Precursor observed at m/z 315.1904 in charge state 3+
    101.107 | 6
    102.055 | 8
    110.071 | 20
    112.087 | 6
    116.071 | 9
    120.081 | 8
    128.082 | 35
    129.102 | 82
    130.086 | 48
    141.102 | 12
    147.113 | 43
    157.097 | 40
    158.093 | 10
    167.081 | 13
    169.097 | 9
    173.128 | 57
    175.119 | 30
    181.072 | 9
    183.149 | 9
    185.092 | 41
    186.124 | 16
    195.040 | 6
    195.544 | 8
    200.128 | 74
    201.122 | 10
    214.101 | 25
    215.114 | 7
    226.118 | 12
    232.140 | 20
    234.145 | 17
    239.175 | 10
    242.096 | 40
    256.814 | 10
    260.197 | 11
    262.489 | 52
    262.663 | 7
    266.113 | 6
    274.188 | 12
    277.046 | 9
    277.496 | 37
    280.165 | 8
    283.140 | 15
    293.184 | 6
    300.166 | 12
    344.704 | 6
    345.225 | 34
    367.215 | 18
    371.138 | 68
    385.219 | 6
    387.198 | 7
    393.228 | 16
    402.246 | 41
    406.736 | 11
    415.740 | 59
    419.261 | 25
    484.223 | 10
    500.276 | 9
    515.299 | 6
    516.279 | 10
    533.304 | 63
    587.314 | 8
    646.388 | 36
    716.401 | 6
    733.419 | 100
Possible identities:
1. LPSINK(+57.02)SK, probability 90%
Monoisotopic mass: 942.5498 Da
Intensity explained: 39%
Species: Homo sapiens
Precursor neutral mass: 942.549 Da
Residues whose order the peaks leave open: none
Annotated peaks: y6 at 733.419 | y1-H2O at 129.102 | y4 at 533.304 | y7++ at 415.740 | y1-NH3 at 130.086 | y1 at 147.113 | y7+++ at 277.496 | y5 at 646.388 | y3 at 419.261 | y6++ at 367.215 | y2 at 234.145 | y7-H2O++ at 406.736 | y4-NH3 at 516.279 | a2 at 183.149 | b3-H2O at 280.165 | internal-NK(+57.02)S at 387.198 | immonium K at 101.107

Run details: Source species: Homo sapiens. Conditions of this sample: material: purified recombinant MRN complex with ATM and DNA; strain: Expi293F (expression host); treatment: BS3 crosslinking with 80 bp dsDNA, ATP and ATM; extract: in-gel trypsin digest. Enzyme: trypsin. Spectra were acquired on Orbitrap Exploris 480. Where isotope peaks gave a fragment's charge, it was converted to its singly charged m/z.